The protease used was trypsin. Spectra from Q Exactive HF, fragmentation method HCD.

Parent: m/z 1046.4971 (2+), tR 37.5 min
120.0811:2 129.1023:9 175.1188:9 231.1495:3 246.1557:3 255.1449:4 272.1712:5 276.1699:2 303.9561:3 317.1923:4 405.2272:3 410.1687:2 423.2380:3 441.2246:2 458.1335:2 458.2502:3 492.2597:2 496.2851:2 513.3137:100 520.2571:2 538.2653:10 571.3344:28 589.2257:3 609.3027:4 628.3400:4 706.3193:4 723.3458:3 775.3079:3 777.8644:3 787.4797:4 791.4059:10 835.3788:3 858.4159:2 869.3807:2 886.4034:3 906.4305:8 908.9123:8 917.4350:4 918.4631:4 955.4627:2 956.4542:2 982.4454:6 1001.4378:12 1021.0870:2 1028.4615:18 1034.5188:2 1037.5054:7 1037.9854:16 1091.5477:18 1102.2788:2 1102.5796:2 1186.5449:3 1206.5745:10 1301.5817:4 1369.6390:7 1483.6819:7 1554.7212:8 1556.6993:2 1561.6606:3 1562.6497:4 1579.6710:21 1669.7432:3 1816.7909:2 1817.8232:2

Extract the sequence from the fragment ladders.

The precursor at m/z 1046.4971, charge 2+, has a neutral mass of 2090.980 Da.

We read the y series from the C-terminus, starting from water plus a proton (19.018):
y1 175.1188: +156.1010 = R
y2 246.1557: +71.0369 = A
y3 317.1923: +71.0366 = A
y5 513.3137: +196.1214 = a gap consistent with P + V
y6 628.3400: +115.0263 = D
y7 791.4059: +163.0659 = Y
y8 906.4305: +115.0246 = D
y9 1034.5188: +128.0883 = K
y10 1091.5477: +57.0289 = G
y11 1206.5745: +115.0268 = D
y12 1369.6390: +163.0645 = Y
y13 1483.6819: +114.0429 = N
y14 1554.7212: +71.0393 = A
y15 1669.7432: +115.0220 = D
MH+ minus the last y ion: 422.24 = a gap that this step does not resolve

Series: b; read from: N-terminus; start: a proton (1.007):
b2 276.1699: +275.1626 = a gap consistent with F + K
b3 423.2380: +147.0681 = F
b4 538.2653: +115.0273 = D
b5 609.3027: +71.0374 = A
b6 723.3458: +114.0431 = N
b7 886.4034: +163.0576 = Y
b8 1001.4378: +115.0344 = D
b10 1186.5449: +185.1071 = a gap consistent with G + K
b11 1301.5817: +115.0368 = D
b13 1579.6710: +278.0893 = a gap consistent with D + Y, or F + M, or M + M(+15.99)

So far the sequence reads [275.1626]FDANYDGKDYD[196.1214]AAR, with masses in place of the unread parts.

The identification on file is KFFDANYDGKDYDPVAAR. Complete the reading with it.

KF weighs 275.163, for the gap of 275.1626.
PV weighs 196.121, for the gap of 196.1214.
Its calculated mass is 2090.970 Da, and the precursor gives 2090.980.

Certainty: 99%
Peak labels:
imm F: 120.0811
y1: 175.1188
y2: 246.1557
b2: 276.1699
y3: 317.1923
b3-H2O: 405.2272
FFD internal: 410.1687
b3: 423.2380
y5-NH3: 496.2851
y5: 513.3137
b4-H2O: 520.2571
b4: 538.2653
b5: 609.3027
y6: 628.3400
b6-NH3: 706.3193
b6: 723.3458
y14++: 777.8644
y7: 791.4059
y15++: 835.3788
a7: 858.4159
b7-NH3: 869.3807
b7: 886.4034
y8: 906.4305
y16++: 908.9123
y17++: 982.4454
b8: 1001.4378
y9: 1034.5188
parent-NH3++: 1037.9854
y10: 1091.5477
b10: 1186.5449
y11: 1206.5745
b11: 1301.5817
y12: 1369.6390
y13: 1483.6819
y14: 1554.7212
b13-H2O: 1561.6606
b13-NH3: 1562.6497
b13: 1579.6710
y15: 1669.7432